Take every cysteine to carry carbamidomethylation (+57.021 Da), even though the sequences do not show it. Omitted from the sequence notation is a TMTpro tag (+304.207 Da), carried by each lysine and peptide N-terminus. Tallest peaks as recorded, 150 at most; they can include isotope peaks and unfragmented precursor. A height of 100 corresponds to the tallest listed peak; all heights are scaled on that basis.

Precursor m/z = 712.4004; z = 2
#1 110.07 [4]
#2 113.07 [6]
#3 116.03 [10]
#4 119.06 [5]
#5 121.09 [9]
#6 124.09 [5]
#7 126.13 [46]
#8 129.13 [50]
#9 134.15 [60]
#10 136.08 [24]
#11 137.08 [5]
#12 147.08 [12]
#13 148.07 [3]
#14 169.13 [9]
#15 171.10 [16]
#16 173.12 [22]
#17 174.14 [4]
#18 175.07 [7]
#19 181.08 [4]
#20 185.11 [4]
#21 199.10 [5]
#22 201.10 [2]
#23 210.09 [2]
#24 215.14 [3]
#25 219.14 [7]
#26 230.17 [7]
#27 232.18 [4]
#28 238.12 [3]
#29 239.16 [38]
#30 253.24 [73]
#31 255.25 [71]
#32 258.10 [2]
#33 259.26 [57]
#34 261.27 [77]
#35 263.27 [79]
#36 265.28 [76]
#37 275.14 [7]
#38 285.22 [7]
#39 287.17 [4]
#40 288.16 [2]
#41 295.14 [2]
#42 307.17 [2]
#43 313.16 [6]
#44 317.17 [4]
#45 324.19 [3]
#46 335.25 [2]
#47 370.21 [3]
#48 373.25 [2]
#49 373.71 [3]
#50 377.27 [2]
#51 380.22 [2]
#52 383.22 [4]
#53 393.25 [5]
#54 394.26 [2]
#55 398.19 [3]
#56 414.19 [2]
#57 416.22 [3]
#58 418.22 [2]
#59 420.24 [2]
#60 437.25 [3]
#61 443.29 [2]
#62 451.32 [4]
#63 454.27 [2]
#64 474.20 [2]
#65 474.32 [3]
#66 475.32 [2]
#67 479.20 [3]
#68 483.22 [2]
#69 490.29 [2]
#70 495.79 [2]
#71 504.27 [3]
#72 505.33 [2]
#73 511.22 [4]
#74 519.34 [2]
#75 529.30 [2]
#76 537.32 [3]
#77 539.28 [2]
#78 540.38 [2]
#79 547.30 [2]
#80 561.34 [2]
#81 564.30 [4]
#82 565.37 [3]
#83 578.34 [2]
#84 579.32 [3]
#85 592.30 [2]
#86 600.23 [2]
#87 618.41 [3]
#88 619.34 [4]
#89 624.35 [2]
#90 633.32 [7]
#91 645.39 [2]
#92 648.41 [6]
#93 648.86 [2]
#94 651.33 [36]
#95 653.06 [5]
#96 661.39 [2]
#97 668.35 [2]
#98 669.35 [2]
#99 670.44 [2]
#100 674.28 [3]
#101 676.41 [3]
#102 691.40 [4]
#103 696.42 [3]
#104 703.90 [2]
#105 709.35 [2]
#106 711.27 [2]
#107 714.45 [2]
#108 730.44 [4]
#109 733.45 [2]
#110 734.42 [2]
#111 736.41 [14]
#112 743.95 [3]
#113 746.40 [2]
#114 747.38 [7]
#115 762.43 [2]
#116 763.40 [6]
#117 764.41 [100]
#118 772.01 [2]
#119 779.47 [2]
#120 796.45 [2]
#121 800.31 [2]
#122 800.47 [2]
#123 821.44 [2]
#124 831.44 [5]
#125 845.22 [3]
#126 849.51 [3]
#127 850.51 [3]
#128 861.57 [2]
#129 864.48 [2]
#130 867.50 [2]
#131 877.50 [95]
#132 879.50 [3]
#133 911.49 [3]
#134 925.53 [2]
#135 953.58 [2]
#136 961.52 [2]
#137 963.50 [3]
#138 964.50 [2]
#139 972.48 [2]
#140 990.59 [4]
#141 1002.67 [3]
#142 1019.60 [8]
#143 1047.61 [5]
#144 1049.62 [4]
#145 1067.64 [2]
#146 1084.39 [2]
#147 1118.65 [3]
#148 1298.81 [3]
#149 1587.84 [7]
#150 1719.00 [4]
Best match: SDGSLLLGASSL [99%]
Mass error: -2.0 ppm
Explained intensity: 33%
Termini: one end was not made by the enzyme
Annotation: 126.13 reporter ion | 129.13 reporter ion | 134.15 reporter ion | 219.14 y2 | 288.16 y3-18 | 416.22 y5-18 | 529.30 y6-18 | 547.30 y6 | 564.30 b3 | 633.32 b4-18 | 651.33 b4 | 703.90 precursor-17^2 | 736.41 a5 | 746.40 b5-18 | 764.41 b5 | 849.51 a6 | 850.51 a6 isotope | 877.50 b6 | 990.59 b7 | 1019.60 a8 | 1047.61 b8 | 1118.65 b9

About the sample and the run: Sample: Cricetulus griseus. The sample: run type: fraction series; strain: CHO-K1 GS; material: cells; extract: tryptic peptides, high pH reversed-phase fraction; fraction: fraction 2. Digestion of the proteins employed trypsin. For these measurements the instrument was timsTOF Pro.